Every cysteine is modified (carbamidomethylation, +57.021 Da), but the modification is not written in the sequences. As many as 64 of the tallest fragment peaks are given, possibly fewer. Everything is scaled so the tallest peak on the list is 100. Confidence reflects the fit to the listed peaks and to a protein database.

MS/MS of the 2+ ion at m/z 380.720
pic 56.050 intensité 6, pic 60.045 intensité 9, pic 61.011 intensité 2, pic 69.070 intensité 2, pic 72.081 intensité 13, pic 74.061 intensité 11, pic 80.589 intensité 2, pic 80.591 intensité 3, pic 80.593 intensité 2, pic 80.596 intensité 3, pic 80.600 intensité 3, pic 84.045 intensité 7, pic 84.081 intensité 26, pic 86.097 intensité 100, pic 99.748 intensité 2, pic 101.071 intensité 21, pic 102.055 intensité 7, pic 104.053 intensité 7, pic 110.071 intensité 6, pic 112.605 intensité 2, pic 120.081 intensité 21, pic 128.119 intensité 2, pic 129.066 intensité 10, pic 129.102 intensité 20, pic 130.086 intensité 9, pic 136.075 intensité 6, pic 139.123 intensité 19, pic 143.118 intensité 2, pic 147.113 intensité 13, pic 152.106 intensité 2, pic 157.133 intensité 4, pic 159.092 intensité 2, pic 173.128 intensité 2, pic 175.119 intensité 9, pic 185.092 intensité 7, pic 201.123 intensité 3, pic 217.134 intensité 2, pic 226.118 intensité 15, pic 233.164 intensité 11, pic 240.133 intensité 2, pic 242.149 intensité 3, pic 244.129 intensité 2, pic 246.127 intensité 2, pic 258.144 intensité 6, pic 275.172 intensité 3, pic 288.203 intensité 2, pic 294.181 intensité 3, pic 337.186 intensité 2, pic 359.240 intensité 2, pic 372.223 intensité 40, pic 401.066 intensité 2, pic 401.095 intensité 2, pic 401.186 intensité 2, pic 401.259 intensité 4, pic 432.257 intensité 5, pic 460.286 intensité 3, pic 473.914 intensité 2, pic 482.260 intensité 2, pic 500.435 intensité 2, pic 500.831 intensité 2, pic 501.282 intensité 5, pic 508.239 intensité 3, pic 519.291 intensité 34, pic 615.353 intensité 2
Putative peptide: GAIFPQK, 95%
Modifications: none
Explained intensity: 63%
Residues the ladder does not order: G1-A2
Ions assigned: imm L/I 86.097; y3+ 372.223; y4+ 519.291; imm K-NH3 84.081; a2+ 101.071; imm F 120.081; y1-H2O+ 129.102; internal PQ 226.118; y1+ 147.113; b2+ 129.066; y1-NH3+ 130.086; imm Q-NH3 84.045; y2-NH3+ 258.144; y4-H2O+ 501.282; b3+ 242.149; y2+ 275.172; y5-NH3+ 615.353

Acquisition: The origin of the sample is Schistosoma mansoni. Dissected worm fragments were sonicated, denatured with RapiGest, reduced, alkylated and trypsin-digested; 700 ng of peptides per run were separated over a 90 min gradient on a Q Exactive HF in positive mode with Top16 DDA. Recorded for this sample: material: esophageal fragment of adult worm; time: adult, 45 days after mouse infection. Protease: trypsin. Analysis was carried out on Q Exactive HF.